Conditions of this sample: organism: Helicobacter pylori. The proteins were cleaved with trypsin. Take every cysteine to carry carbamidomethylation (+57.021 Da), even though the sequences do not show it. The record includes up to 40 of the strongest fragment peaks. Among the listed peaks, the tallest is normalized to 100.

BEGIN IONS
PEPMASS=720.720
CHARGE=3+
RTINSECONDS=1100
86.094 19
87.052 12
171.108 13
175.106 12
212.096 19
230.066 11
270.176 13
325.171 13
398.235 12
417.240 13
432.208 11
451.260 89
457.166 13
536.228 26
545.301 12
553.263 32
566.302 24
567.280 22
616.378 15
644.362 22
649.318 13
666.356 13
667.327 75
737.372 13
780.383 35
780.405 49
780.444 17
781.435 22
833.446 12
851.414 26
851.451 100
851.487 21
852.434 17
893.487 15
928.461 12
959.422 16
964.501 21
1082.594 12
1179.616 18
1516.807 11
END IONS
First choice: VAVFNLPNLNNLAITN(+0.98)YIR (60%); else VAVFNLPNLNNLAITN(+0.98)YLR (30%)
These differ only by I and L, which have the same mass.
Measured neutral mass: 2159.138 Da
Annotated peaks under the best match:
imm(L/I): 86.09
b3: 270.18
y5-18^2: 325.17
b4: 417.24
y3: 451.26
y4: 566.30
y11-18^2: 644.36
y5-18: 649.32
int PNLNNL: 666.36
y5: 667.33
y6: 780.41
y7-18: 833.45
y7: 851.45
b10: 1082.59
b11-17: 1179.62
y13: 1516.81